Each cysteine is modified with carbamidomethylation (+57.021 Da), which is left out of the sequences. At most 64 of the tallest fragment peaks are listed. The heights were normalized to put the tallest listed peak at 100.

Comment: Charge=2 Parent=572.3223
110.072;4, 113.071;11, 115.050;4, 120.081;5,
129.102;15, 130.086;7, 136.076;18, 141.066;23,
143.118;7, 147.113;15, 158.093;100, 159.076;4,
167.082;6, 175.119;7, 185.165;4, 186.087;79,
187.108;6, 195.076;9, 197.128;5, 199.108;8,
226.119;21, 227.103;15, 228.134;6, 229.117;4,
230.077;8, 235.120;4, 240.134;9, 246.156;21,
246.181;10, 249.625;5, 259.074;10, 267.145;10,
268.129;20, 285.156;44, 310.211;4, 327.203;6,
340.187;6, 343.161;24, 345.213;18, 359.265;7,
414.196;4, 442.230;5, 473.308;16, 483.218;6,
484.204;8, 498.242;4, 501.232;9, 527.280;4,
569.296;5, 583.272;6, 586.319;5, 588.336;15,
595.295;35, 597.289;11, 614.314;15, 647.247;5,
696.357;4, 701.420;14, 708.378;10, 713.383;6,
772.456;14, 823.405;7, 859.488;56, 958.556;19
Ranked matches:
1. NAVSAIDNLVK [almost certain]
Theoretical neutral mass: 1142.6295 Da
Error: +0.4 ppm
Bond coverage: 9 of 10
Observed mass: 1142.630 Da
Residues whose order the peaks leave open: N1-A2
Fragment ions: {"147.113": "y1", "246.181": "y2", "359.265": "y3", "473.308": "y4", "588.336": "y5", "701.420": "y6", "772.456": "y7", "859.488": "y8", "958.556": "y9", "186.087": "b2", "285.156": "b3", "129.102": "y1-18", "130.086": "y1-17", "267.145": "b3-18", "268.129": "b3-17", "158.093": "a2", "141.066": "int SA-18", "159.076": "int SA", "187.108": "int VS", "228.134": "int NL", "229.117": "int ID", "230.077": "int DN", "327.203": "int NLV", "343.161": "int IDN", "414.196": "int AIDN", "442.230": "int DNLV"}

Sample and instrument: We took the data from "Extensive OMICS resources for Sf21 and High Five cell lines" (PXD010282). Species in the dataset: Spodoptera frugiperda and Trichoplusia ni. Digest: trypsin. Multiply charged fragments may be listed at their singly charged m/z, since the data were charge-deconvoluted.